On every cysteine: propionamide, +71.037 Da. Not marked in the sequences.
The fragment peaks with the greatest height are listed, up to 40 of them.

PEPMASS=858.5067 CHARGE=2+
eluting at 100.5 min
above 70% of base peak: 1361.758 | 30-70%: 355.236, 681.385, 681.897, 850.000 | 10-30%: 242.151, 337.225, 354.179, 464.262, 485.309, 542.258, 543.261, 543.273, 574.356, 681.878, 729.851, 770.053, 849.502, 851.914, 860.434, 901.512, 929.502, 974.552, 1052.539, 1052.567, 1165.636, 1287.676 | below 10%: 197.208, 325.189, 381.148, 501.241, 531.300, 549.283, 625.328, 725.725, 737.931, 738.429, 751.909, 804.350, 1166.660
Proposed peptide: QLIPVISDYLLSNLK (prob. 0.90)
PTMs: none | Elemental formula: C80H134N18O23 | Calculated mass: 1714.9869 Da | Precursor error: +6.9 ppm | Intensity explained: 53% | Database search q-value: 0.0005 | Protein match: Huntingtin (HTT, P42858) | Residues: 2801-2815 | Protein's organism: Homo sapiens
Peak labels: y5 at 574.356, y9 at 1052.567, y10 at 1165.636, y12 at 1361.758, y12 2+ at 681.385, y13 2+ at 737.931, b2 at 242.151, b3 at 355.236, b3-H2O at 337.225, prec-H2O 2+ at 849.502, prec-NH3 2+ at 850.000, y13 2+ M+1 at 738.429

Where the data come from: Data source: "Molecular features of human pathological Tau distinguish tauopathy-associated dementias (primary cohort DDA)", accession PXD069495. The sample originates from Homo sapiens. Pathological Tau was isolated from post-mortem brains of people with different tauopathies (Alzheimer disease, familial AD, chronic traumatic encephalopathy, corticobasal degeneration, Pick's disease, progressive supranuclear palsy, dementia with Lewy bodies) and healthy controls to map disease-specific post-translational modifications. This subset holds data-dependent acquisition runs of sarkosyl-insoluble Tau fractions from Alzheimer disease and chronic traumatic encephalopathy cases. Experimental condition: material: cerebral cortex; clinical group: chronic traumatic encephalopathy; extract: sarkosyl-insoluble fraction. Digest: trypsin. Acquired on timsTOF Pro.